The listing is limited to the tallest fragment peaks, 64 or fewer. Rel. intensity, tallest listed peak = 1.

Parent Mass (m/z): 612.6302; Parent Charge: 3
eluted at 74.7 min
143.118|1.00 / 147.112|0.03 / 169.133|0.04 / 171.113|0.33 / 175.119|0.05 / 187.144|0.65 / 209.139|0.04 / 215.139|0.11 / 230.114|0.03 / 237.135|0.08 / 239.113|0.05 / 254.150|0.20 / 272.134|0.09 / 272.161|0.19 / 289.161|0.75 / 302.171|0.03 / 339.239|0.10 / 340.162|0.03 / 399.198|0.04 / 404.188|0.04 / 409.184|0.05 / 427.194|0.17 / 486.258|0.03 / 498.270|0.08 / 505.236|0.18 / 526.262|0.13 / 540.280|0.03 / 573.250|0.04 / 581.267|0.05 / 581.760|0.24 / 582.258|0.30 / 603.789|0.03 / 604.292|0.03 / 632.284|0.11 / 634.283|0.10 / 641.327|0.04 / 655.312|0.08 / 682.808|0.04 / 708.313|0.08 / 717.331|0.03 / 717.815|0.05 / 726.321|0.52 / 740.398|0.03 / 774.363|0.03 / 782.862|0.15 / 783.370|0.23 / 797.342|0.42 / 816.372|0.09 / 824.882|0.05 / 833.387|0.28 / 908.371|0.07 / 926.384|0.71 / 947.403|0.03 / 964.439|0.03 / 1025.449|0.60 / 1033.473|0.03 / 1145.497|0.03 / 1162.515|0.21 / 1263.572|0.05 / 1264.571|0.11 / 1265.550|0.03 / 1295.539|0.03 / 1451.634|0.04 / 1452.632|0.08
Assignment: GITISTTHVEYETDNR
Certainty: confident, 99%
Next best: nothing close
Chemical formula: C77H122N22O30 | Theoretical neutral mass: 1834.8697 Da | Bond coverage: 14 of 15 | Protein match: Elongation factor Tu (tuf, Q6MJ00) | Position in protein: 60-75 | Taxon: Bdellovibrio bacteriovorus | Observed mass: 1834.869 Da | Order not fixed by the main ion series: G1-I2
Annotation:
y1 +R: 175.12
y2 +N: 289.16
y3 +D: 404.19
y4 +T: 505.24
y5 +E: 634.28
y6 +Y: 797.34
y7 +E: 926.38
y8 +V: 1025.45
y9 +H: 1162.52
y9²⁺: 581.76
y10 +T: 1263.57
y10²⁺: 632.28
y11²⁺ +T: 682.81
y12 +S: 1451.63
y12²⁺: 726.32
y13²⁺ +I: 782.86
y14²⁺ +T: 833.39
b2 +GI: 171.11
b3 +T: 272.16
b14²⁺: 774.36
y2-NH3: 272.13
y7-H2O: 908.37
y9-NH3: 1145.50
y9-NH3²⁺: 573.25
y12-NH3²⁺: 717.82
y14-NH3²⁺: 824.88
b3-H2O: 254.15
a2: 143.12
internal-IT-CO: 187.14
internal-HV-CO: 209.14
internal-IT: 215.14
internal-HV: 237.14
internal-TH: 239.11
internal-TIS: 302.17
internal-TTH: 340.16
internal-STTH: 427.19
y9²⁺ isotope: 582.26
y13²⁺ isotope: 783.37

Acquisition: Protease for the digest: trypsin. Fragment ions were generated by HCD.